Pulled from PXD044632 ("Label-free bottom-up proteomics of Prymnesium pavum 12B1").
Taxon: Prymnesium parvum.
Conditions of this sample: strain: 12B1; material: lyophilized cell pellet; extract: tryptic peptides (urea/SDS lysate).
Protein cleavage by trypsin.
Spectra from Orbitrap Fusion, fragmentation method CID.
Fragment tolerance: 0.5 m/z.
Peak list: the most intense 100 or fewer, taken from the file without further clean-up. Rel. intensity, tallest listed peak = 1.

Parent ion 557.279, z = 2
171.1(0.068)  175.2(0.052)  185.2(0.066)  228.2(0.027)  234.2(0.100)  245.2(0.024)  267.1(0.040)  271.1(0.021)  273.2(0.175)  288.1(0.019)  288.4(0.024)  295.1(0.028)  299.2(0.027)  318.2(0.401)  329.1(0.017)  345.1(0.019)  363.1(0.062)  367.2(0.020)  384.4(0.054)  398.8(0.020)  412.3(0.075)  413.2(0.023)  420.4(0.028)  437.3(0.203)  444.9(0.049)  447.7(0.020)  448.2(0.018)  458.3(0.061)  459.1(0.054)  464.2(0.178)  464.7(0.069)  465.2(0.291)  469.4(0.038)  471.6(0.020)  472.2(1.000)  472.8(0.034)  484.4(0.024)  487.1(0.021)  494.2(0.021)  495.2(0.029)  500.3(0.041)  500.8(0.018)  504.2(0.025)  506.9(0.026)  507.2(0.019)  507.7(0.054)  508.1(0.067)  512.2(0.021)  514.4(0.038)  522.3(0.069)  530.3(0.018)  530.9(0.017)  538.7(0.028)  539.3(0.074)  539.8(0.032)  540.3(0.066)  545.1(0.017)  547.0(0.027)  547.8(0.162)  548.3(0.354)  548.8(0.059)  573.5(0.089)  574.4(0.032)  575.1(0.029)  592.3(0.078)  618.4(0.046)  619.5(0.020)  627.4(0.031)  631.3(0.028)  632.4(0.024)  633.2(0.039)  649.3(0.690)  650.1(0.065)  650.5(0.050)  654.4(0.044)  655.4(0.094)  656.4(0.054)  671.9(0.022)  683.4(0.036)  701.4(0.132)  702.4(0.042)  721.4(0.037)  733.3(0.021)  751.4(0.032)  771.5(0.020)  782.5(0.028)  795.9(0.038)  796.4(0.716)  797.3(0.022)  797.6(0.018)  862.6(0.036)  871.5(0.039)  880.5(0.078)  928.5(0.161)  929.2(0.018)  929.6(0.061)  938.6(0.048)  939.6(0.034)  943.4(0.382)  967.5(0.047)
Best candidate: GLFFGQTESK, almost certain
Formula: C51H76N12O16; Calculated monoisotopic mass: 1112.5502 Da; Cleavages seen: 8 of 9; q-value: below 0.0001; Taxon: Prymnesium parvum; Order not fixed by the main ion series: G1-L2
Assigned peaks: 171.1 b2, 234.2 y2, 318.2 b3, 363.1 y3, 437.3 a4, 464.2 y4, 465.2 b4, 472.2 y8++, 522.3 b5, 548.3 parent-H2O++, 592.3 y5, 631.3 y6-H2O, 649.3 y6, 751.4 b7, 796.4 y7, 797.3 y7 isotope, 880.5 b8, 943.4 y8, 967.5 b9